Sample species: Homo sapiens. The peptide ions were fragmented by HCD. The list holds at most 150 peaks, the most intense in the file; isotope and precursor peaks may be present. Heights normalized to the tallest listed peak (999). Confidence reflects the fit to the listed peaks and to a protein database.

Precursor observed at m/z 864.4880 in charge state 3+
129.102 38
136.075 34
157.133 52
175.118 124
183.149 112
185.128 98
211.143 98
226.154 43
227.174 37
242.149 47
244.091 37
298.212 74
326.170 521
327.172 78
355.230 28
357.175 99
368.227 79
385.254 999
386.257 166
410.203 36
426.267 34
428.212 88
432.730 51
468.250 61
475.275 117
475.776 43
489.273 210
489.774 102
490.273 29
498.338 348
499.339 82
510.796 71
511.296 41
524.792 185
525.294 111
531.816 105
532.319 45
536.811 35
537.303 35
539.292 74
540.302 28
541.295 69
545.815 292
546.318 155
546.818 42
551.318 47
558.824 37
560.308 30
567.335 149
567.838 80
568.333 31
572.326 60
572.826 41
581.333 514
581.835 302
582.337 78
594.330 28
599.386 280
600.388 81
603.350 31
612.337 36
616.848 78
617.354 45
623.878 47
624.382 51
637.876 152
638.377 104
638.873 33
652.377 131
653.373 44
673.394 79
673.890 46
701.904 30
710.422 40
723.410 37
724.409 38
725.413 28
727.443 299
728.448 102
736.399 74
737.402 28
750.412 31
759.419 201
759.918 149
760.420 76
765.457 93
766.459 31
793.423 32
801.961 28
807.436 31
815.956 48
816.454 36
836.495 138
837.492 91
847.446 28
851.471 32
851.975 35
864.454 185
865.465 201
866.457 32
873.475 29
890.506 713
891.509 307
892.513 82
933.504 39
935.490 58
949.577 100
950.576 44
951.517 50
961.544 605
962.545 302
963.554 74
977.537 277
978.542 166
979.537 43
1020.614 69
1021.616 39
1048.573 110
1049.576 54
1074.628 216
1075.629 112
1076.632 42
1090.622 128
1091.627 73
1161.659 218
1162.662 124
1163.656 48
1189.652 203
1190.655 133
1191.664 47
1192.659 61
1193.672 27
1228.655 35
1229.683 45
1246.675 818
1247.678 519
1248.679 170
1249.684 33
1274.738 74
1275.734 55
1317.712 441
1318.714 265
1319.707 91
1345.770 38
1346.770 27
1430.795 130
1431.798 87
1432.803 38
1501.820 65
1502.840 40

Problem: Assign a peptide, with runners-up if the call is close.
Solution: PLDPKGQGAILALAGDLAYQTLPLR
Assignment confidence: 99%
Close rivals: none

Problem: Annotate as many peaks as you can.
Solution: imm. Y = 136.075 | AI-CO internal = 157.133 | y1 = 175.118 | a2 = 183.149 | AI internal = 185.128 | b2 = 211.143 | PK internal = 226.154 | IL internal = 227.174 | GAI internal = 242.149 | AGD internal = 244.091 | AIL internal = 298.212 | b3 = 326.170 | b3 M+1 = 327.172 | GAIL internal = 355.230 | LAGD internal = 357.175 | y3-NH3 = 368.227 | y3 = 385.254 | y3 M+1 = 386.257 | b9^2 = 432.730 | b10^2 = 489.273 | b10^2 M+1 = 489.774 | b10^2 M+2 = 490.273 | y4 = 498.338 | y4 M+1 = 499.339 | b11-H2O^2 = 536.811 | b11-NH3^2 = 537.303 | PKGQGA internal = 539.292 | b11^2 = 545.815 | b11^2 M+1 = 546.318 | b11^2 M+2 = 546.818 | b5 = 551.318 | b12-H2O^2 = 572.326 | b12-H2O^2 M+1 = 572.826 | b12^2 = 581.333 | b12^2 M+1 = 581.835 | b12^2 M+2 = 582.337 | y5 = 599.386 | y5 M+1 = 600.388 | b13^2 = 637.876 | b13^2 M+1 = 638.377 | b13^2 M+2 = 638.873 | b14^2 = 673.394 | b14^2 M+1 = 673.890 | b15^2 = 701.904 | y6-NH3 = 710.422 | y6 = 727.443 | y6 M+1 = 728.448 | b7 = 736.399 | b7 M+1 = 737.402 | b16-H2O^2 = 750.412 | b16^2 = 759.419 | b16^2 M+1 = 759.918 | b16^2 M+2 = 760.420 | b8 = 793.423 | b17^2 = 815.956 | b17^2 M+1 = 816.454 | b18^2 = 851.471 | b18^2 M+1 = 851.975 | y7-NH3 = 873.475 | y7 = 890.506 | y7 M+1 = 891.509 | y7 M+2 = 892.513 | y8 = 961.544 | y8 M+1 = 962.545 | y8 M+2 = 963.554 | b10 = 977.537 | b10 M+1 = 978.542 | y9 = 1074.628 | y9 M+1 = 1075.629 | y9 M+2 = 1076.632 | b11 = 1090.622 | b11 M+1 = 1091.627 | b12 = 1161.659 | b12 M+1 = 1162.662 | b12 M+2 = 1163.656 | y10 = 1189.652 | y10 M+1 = 1190.655 | y10 M+2 = 1191.664 | y10 M+3 = 1192.659 | y11-H2O = 1228.655 | y11 = 1246.675 | y11 M+1 = 1247.678 | y11 M+2 = 1248.679 | y11 M+3 = 1249.684 | b13 = 1274.738 | b13 M+1 = 1275.734 | y12 = 1317.712 | y12 M+1 = 1318.714 | y12 M+2 = 1319.707 | b14 = 1345.770 | b14 M+1 = 1346.770 | y13 = 1430.795 | y13 M+1 = 1431.798 | y13 M+2 = 1432.803 | y14 = 1501.820

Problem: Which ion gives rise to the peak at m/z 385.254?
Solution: m/z 385.254 is due to y3, that is, the last 3 residues (PLR), charge 1+.